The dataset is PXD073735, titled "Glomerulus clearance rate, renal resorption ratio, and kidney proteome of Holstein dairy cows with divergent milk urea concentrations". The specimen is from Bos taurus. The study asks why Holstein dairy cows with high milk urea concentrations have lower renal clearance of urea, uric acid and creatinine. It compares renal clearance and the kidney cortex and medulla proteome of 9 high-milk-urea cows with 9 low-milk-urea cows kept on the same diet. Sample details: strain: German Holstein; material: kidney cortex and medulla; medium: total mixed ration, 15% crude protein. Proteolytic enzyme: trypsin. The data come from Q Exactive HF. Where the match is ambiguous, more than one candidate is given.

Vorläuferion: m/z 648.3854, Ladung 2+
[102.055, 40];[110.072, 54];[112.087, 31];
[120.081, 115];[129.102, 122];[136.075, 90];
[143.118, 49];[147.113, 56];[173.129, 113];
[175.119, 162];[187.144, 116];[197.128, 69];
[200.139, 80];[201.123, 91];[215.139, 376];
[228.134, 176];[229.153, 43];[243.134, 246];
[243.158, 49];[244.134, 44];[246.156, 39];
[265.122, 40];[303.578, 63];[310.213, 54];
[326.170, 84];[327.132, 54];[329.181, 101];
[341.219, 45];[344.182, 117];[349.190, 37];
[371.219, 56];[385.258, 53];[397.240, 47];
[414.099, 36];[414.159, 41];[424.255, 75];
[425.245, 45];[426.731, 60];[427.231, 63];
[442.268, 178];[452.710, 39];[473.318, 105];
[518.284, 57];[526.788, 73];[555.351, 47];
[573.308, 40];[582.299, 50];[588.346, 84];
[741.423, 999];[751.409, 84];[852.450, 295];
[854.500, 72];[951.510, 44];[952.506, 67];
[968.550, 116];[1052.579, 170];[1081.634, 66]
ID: ITLNLPASTPLR
Probability correct: 99%
Modified residues: none
Elemental formula: C58H102N16O17
Calculated mass: 1294.7609 Da
Intensity explained: 51%
Bonds covered: 6 of 11
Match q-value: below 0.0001
Residues the ladder does not order: I1-T2, P6-T9, P10-L11
Annotated peaks: [(112.087, "Imm-R-NH3"), (175.119, "y1"), (187.144, "a2"), (197.128, "b2-H2O"), (200.139, "int. LN-CO"), (215.139, "b2"), (228.134, "int. LN"), (310.213, "b3-H2O"), (329.181, "int. TLN"), (341.219, "int. LNL"), (371.219, "y7++"), (385.258, "y3"), (424.255, "b4-H2O"), (425.245, "b4-NH3"), (442.268, "b4"), (555.351, "b5"), (741.423, "y7"), (854.500, "y8"), (951.510, "y9-NH3"), (968.550, "y9"), (1081.634, "y10")]